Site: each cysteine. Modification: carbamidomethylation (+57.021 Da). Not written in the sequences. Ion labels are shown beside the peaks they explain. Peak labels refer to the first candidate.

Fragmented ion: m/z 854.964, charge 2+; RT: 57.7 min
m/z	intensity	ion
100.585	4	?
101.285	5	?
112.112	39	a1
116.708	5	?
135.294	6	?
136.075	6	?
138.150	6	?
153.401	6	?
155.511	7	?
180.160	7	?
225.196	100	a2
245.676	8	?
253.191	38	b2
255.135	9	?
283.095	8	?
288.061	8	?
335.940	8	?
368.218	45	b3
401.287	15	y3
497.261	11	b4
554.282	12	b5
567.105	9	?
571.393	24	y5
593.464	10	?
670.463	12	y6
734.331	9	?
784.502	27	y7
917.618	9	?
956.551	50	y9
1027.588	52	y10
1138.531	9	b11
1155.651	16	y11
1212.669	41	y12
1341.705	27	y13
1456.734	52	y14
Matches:
1. (+26)-LLDEGQAGDNVGLLLR 80%

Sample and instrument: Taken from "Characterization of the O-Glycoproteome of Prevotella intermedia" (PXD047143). Sample origin: Prevotella intermedia ATCC 25611 = DSM 20706. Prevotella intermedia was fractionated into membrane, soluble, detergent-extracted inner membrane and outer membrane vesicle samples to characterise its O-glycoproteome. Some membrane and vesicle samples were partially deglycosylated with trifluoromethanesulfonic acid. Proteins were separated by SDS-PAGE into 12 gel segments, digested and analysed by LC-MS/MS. Experimental condition: strain: ATCC 25611. Peptides were generated by digestion with trypsin. What were the spectra measured on? Orbitrap Fusion Lumos.